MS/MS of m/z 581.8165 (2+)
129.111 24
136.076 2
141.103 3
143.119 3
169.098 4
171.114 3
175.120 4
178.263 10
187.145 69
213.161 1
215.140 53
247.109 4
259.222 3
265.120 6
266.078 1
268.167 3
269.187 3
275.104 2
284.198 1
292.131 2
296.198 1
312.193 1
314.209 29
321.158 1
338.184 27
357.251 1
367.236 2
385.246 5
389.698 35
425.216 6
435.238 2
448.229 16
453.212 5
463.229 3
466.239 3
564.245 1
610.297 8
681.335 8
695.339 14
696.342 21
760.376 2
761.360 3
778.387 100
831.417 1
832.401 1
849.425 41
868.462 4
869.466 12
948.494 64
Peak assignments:
141.10,int. AP-CO
143.12,int. VA-CO
169.10,int. AP
171.11,int. VA
175.12,y1
187.15,a2
213.16,int. IV
215.14,b2
268.17,int. VAP
284.20,int. IVA
296.20,b3-H2O
314.21,b3
357.25,a4
367.24,b4-H2O
385.25,b4
389.70,y7++
425.22,y8++
463.23,y4
466.24,y9-NH3++
610.30,y5
681.34,y6
760.38,y7-H2O
761.36,y7-NH3
778.39,y7
831.42,y8-H2O
832.40,y8-NH3
849.43,y8
948.49,y9
Likeliest peptide: TIVAPAFSNSR (confidence 0.99)
Modifications: none | Monoisotopic mass: 1161.6142 Da | Precursor mass error: +3.6 ppm | Matched intensity: 74% | From protein: Cytochrome p450 monooxygenase protein (RHE_PD00252, Q8KLD9) | Protein positions: 97-107 | Taxon: Rhizobium etli | Precursor neutral mass: 1161.618 Da

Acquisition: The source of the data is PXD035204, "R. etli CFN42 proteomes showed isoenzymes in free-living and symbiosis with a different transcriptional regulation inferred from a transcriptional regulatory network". In terms of species, the sample is from Rhizobium etli CFN 42. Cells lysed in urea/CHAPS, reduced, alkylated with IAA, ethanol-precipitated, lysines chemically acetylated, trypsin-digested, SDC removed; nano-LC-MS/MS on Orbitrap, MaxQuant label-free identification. Conditions of this sample: strain: CFN42; material: bacteroids from root nodules; setting: symbiosis with Phaseolus vulgaris; time: 18 days post-inoculation. Digestion: trypsin. Instrument: LTQ (fragmentation by HCD).